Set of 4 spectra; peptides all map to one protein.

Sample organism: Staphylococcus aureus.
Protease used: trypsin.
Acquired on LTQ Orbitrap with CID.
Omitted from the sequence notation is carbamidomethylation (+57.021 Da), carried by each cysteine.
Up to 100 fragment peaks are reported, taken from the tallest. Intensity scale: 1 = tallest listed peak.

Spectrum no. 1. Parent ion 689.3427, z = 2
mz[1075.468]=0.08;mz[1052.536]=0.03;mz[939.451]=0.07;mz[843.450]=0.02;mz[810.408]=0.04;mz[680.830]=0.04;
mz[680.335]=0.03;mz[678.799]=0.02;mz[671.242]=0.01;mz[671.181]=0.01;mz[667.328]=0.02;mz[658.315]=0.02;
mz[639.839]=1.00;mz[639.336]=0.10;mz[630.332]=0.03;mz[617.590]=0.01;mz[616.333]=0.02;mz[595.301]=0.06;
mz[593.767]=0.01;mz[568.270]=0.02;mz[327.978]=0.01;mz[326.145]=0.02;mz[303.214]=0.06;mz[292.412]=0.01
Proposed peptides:
- TSHIEYQTDKR, 99%
Matched peaks:
  303.214 y2
  326.145 b3
  568.270 b5
  593.767 b10-NH3^2
  595.301 y9^2
  680.335 precursor-H2O^2
  680.830 precursor-NH3^2
  810.408 y6
  939.451 y7
  1052.536 y8
  1075.468 b9

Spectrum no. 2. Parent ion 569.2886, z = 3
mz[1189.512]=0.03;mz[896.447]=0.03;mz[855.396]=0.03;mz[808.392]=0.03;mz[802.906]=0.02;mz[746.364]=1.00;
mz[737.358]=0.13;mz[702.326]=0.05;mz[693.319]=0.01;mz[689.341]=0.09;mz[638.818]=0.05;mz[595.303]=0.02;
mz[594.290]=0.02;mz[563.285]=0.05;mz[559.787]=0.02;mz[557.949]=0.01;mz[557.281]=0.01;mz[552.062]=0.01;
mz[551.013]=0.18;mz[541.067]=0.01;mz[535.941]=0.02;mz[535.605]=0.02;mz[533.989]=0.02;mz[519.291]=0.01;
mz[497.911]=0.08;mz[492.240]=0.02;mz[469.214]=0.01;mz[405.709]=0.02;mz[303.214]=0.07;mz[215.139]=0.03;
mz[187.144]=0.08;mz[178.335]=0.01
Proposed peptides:
- TINTSHIEYQTDKR, 99%
Matched peaks:
  187.144 a2
  215.139 b2
  303.214 y2
  405.709 y6^2
  497.911 y12^3
  519.291 y4
  535.605 y13^3
  535.941 y13^3 iso1
  563.285 precursor-H2O^3
  594.290 b10^2
  595.303 y9^2
  638.818 y10^2
  689.341 y11^2
  693.319 b12-H2O^2
  702.326 b12^2
  737.358 y12-H2O^2
  746.364 y12^2
  802.906 y13^2
  896.447 b8

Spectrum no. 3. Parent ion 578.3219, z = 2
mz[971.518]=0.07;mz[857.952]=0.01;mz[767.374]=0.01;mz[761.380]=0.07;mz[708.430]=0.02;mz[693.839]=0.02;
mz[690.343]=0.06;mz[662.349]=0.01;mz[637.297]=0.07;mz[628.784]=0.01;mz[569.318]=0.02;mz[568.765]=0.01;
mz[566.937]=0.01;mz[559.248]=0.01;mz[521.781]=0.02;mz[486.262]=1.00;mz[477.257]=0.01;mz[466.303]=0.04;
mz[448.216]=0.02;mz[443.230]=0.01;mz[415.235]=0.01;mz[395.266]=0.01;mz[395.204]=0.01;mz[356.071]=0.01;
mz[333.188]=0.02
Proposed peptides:
- IAPIAIEDGTR, 99%
Matched peaks:
  333.188 y3
  395.266 b4
  448.216 y4
  466.303 b5
  477.257 y9-H2O^2
  486.262 y9^2
  521.781 y10^2
  559.248 y5-H2O
  569.318 precursor-H2O^2
  690.343 y6
  708.430 b7
  761.380 y7
  971.518 y9

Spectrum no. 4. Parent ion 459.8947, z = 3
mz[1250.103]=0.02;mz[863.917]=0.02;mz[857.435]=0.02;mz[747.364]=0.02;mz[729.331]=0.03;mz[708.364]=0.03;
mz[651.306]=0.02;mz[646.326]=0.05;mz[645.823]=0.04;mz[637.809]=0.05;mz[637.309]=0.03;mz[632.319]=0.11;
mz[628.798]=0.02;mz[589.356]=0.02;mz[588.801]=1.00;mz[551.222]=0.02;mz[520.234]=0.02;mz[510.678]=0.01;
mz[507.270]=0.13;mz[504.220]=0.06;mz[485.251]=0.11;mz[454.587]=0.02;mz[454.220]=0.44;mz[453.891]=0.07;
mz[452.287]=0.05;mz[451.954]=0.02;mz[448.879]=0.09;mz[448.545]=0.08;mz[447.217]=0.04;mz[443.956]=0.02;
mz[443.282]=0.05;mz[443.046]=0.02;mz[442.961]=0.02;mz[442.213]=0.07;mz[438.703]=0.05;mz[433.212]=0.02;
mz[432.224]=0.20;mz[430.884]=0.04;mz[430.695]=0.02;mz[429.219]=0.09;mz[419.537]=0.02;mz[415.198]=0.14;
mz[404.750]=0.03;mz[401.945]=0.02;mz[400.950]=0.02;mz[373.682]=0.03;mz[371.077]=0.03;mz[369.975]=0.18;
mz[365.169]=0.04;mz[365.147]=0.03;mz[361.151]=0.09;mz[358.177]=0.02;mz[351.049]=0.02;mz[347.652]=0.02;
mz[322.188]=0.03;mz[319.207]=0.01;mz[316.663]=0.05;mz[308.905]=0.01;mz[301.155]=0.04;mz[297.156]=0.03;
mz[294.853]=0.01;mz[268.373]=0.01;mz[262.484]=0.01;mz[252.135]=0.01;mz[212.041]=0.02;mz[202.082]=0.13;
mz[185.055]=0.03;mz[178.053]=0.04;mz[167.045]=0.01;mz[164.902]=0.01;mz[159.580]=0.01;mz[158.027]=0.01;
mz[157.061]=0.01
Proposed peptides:
- SNYRPQFYFR, 99%
Matched peaks:
  185.055 b2-NH3
  202.082 b2
  316.663 y4^2
  322.188 y2
  365.147 b3
  365.169 b6-NH3^2
  373.682 b6^2
  429.219 y6^2
  430.884 y9^3
  438.703 b7-NH3^2
  447.217 b7^2
  453.891 precursor-H2O^3
  454.220 precursor-NH3^3
  485.251 y3
  504.220 b4-NH3
  507.270 y7^2
  520.234 b8-NH3^2
  588.801 y8^2
  632.319 y4
  637.309 y9-NH3^2
  637.809 y9-NH3^2 iso1
  645.823 y9^2
  646.326 y9^2 iso1
  729.331 b6-NH3
  857.435 y6

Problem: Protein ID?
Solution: Elongation factor Tu (tuf, P64028).

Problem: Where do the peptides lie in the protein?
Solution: TINTSHIEYQTDKR (62-75), TSHIEYQTDKR (65-75), SNYRPQFYFR (325-334), IAPIAIEDGTR (364-374).

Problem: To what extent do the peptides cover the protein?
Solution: Coverage 9% (35/394 residues).